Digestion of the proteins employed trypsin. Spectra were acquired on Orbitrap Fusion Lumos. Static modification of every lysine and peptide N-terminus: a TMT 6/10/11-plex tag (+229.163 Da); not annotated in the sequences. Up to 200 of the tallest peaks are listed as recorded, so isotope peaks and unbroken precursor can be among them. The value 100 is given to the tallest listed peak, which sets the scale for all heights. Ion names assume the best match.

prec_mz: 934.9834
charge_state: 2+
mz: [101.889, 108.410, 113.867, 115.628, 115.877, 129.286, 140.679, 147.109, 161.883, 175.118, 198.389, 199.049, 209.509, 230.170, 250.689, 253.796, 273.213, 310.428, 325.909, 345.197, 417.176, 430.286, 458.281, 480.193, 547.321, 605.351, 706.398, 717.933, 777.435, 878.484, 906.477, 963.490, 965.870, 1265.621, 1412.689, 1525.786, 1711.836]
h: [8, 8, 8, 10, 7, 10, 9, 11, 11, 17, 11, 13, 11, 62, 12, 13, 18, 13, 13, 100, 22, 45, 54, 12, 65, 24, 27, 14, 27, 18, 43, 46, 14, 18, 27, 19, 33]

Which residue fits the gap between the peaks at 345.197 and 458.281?
That is a gap of 113.084, so it matches leucine or isoleucine (L/I) (residue mass 113.084).

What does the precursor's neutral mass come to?
Neutral mass = 2 × (m/z − 1.00728) = 1867.952 Da.

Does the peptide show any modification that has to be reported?
None.

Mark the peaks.
y1 at 175.118, tag ion at 230.170, b1 at 345.197, int PGFD at 417.176, a2 at 430.286, b2 at 458.281, y5 at 547.321, b3 at 605.351, b4 at 706.398, b5 at 777.435, a6 at 878.484, b6 at 906.477, y9 at 963.490

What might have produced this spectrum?
DIFTAEPGFDTTLGR (secure, 99%)

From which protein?
BIG2 domain-containing protein (A0A8C0YZP7), residues 1626 to 1640; it is shared, with other genes numbering 6.

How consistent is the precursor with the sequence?
theoretical_mz=934.9832; error=+0.2 ppm.